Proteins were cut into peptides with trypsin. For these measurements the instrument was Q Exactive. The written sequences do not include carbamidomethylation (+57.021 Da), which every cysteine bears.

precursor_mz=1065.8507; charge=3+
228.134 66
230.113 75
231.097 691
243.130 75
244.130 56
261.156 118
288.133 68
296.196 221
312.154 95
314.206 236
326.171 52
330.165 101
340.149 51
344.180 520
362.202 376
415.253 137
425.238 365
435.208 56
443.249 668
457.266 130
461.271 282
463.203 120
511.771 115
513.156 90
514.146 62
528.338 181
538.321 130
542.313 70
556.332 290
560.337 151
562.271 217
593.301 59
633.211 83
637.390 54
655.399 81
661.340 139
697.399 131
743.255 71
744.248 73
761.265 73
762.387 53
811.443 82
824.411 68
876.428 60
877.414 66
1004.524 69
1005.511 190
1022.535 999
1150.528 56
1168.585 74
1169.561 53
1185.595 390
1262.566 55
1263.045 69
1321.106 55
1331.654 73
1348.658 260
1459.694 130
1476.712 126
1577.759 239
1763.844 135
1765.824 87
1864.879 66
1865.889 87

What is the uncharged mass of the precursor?
The m/z less the proton mass (1.00728), all multiplied by 3, is 3194.530 Da.

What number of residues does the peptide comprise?
A total of 27 residues.

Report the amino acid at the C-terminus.
Lysine (K).

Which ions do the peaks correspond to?
int. VQ at 228.134, int. TQ at 230.113, int. TE at 231.097, y2-NH3+ at 244.130, y2+ at 261.156, int. TW at 288.133, b3-H2O+ at 296.196, int. VTE-H2O at 312.154, b3+ at 314.206, int. TEI-H2O at 326.171, int. VTE at 330.165, int. TEI at 344.180, y3+ at 362.202, a4+ at 415.253, b4-H2O+ at 425.238, b4+ at 443.249, y4+ at 461.271, int. PNNH at 463.203, y9++ at 511.771, a5+ at 528.338, b5-H2O+ at 538.321, b5+ at 556.332, y5+ at 560.337, int. PNNHV at 562.271, y10++ at 593.301, b6-H2O+ at 637.390, b6+ at 655.399, int. PNNHVV at 661.340, y6+ at 697.399, y7+ at 811.443, y9-H2O+ at 1004.524, y9-NH3+ at 1005.511, y9+ at 1022.535, y10+ at 1185.595, y21-NH3++ at 1262.566, b12+ at 1331.654, y11+ at 1348.658, y12-NH3+ at 1459.694, y12+ at 1476.712, y13+ at 1577.759, y14+ at 1763.844, y15+ at 1864.879, y15+ iso1 at 1865.889

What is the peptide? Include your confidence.
LVTEIVQNGDDFTWTQYYPNNHVVTNK
ID confidence: secure, 99%

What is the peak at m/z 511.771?
That's y9++ at m/z 511.771, in other words the last 9 residues (PNNHVVTNK), charge 2+.

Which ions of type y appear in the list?
y2, y3, y4, y5, y6, y7, y9, y10, y11, y12, y13, y14 and y15.

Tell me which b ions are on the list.
b3, b4, b5, b6 and b12.

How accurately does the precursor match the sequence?
The calculated m/z equals 1065.8509; accordingly, the error equals -0.2 ppm.